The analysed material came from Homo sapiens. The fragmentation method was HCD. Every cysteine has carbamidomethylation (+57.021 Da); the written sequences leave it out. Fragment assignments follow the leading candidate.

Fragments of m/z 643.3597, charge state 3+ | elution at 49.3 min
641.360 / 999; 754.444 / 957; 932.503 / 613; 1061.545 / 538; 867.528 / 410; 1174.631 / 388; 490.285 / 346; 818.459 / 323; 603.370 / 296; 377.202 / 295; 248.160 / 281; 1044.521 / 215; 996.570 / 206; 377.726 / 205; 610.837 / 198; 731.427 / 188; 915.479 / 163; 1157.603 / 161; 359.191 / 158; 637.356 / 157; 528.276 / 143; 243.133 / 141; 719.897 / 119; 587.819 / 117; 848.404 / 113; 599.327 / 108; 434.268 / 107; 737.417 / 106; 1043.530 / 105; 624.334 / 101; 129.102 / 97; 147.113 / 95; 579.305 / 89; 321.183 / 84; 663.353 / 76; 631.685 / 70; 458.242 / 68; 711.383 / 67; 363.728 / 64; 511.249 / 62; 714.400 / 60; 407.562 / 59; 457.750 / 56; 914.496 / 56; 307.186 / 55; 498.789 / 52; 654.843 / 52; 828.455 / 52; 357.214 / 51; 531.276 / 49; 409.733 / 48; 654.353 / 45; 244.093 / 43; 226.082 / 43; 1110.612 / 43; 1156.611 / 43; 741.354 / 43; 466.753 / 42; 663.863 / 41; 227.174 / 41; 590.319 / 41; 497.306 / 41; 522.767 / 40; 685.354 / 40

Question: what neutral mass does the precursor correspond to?
Neutral mass: 1927.057 Da; formula: (m/z − 1.00728) × 3.

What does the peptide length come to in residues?
Number of residues: 17.

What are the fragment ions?
b6 at 641.360, b7 at 754.444, y8 at 932.503, y9 at 1061.545, b8 at 867.528, y10 at 1174.631, y4 at 490.285, y7 at 818.459, y5 at 603.370, y3 at 377.202, y2 at 248.160, y9-17 at 1044.521, b9 at 996.570, b7^2 at 377.726, y6 at 731.427, y8-17 at 915.479, y10-17 at 1157.603, y3-18 at 359.191, precursor-18^3 at 637.356, b5 at 528.276, internal-LE at 243.133, b13^2 at 719.897, y10^2 at 587.819, b11^2 at 599.327, b8^2 at 434.268, b7-17 at 737.417, y9-18 at 1043.530, b6-17 at 624.334, y1-18 at 129.102, y1 at 147.113, y10-17^2 at 579.305, b6^2 at 321.183, b12^2 at 663.353, y8-17^2 at 458.242, b13-17^2 at 711.383, b5-17 at 511.249, y6-17 at 714.400, y8-18^2 at 457.750, y8-18 at 914.496, b9^2 at 498.789, b12-17^2 at 654.843, b3 at 357.214, y9^2 at 531.276, y7^2 at 409.733, b12-18^2 at 654.353, internal-EN at 244.093, internal-EN-18 at 226.082, b10 at 1110.612, y10-18 at 1156.611, y8^2 at 466.753, internal-LL at 227.174, b11-18^2 at 590.319, y9-17^2 at 522.767

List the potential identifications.
KEVGNLLLENSQLLETK [firm]